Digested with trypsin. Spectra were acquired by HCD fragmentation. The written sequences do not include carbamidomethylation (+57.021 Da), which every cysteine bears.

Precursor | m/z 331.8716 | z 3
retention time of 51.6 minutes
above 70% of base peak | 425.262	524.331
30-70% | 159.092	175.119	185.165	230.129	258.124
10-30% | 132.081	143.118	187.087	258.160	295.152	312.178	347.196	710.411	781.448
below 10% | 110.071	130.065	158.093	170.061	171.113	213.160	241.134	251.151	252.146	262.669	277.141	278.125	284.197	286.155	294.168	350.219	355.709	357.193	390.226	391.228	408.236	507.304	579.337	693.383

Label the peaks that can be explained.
[(175.12, "y1"), (312.18, "y2"), (425.26, "y3"), (524.33, "y4"), (262.67, "y4++"), (710.41, "y5"), (355.71, "y5++"), (781.45, "y6"), (391.23, "y6++"), (213.16, "b2"), (284.20, "b3"), (158.09, "y1-NH3"), (294.17, "y2-H2O"), (295.15, "y2-NH3"), (408.24, "y3-NH3"), (507.30, "y4-NH3"), (693.38, "y5-NH3"), (347.20, "y5-NH3++"), (185.17, "a2"), (143.12, "internal VA-CO"), (171.11, "internal VA"), (230.13, "internal AW-CO"), (251.15, "internal LH"), (258.12, "internal AW"), (258.16, "internal WV-CO"), (286.16, "internal WV"), (350.22, "internal VLH"), (357.19, "internal VAW"), (110.07, "imm H"), (159.09, "imm W")]

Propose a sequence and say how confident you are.
LVAWVLHR (confident)

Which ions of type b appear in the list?
b2 and b3.

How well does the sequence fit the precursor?
The calculated m/z comes out at 331.8713, for an error of +1.0 ppm.

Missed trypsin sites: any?
There are none.

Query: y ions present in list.
y1, y2, y3, y4, y5 and y6.